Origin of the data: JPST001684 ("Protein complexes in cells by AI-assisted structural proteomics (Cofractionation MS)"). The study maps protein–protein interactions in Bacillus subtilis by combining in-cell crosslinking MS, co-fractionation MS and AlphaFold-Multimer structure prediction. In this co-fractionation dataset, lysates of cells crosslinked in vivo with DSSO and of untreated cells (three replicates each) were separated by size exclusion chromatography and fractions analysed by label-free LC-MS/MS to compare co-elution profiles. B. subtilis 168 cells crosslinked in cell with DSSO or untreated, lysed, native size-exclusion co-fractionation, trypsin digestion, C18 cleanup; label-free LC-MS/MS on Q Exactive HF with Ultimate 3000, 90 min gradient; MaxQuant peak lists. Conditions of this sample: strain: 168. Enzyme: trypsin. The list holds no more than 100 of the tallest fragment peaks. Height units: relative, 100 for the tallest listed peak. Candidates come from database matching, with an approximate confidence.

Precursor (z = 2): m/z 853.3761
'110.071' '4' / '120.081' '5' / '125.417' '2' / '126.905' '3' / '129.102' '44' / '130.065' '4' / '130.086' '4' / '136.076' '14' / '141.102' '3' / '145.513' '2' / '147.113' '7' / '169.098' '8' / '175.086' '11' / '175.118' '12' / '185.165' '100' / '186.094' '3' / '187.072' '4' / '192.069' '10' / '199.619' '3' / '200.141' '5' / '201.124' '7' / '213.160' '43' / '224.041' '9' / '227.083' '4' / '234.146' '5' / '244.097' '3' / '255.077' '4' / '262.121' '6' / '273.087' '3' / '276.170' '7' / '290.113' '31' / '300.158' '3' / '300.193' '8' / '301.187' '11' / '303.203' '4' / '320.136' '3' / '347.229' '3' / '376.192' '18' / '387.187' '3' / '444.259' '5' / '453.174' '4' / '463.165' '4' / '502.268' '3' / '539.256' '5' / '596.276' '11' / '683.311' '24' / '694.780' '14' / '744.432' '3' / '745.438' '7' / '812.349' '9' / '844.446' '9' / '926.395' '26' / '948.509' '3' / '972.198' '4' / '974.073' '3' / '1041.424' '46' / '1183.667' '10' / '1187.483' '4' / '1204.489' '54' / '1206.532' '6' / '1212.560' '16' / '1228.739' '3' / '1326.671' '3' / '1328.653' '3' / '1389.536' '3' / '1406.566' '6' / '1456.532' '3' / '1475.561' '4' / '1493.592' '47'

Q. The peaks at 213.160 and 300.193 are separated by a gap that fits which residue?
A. The spacing of 87.033 matches serine (S), whose residue mass is 87.032.

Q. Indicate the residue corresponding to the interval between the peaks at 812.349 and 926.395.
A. That is a gap of 114.046, so it matches asparagine (N) (residue mass 114.043).

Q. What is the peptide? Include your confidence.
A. VISW[Oxidation]YDNESGYSNR
Confidence in the match: probable
Could also be: -

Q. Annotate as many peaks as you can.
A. [(175.118, "y1"), (376.192, "y3"), (539.256, "y4"), (596.276, "y5"), (683.311, "y6"), (812.349, "y7"), (926.395, "y8"), (1041.424, "y9"), (1204.489, "y10"), (1406.566, "y11"), (1493.592, "y12"), (213.160, "b2"), (300.193, "b3"), (502.268, "b4"), (1187.483, "y10-NH3"), (1389.536, "y11-NH3"), (694.780, "y11-H2O 2+"), (1475.561, "y12-H2O"), (185.165, "a2"), (201.124, "int(IS)"), (262.121, "int(SW[Oxidation]-CO)"), (290.113, "int(SW[Oxidation])"), (453.174, "int(SW[Oxidation]Y)"), (136.076, "Y immonium")]

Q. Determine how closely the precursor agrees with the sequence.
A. Calculated m/z: 853.3763; error: -0.2 ppm.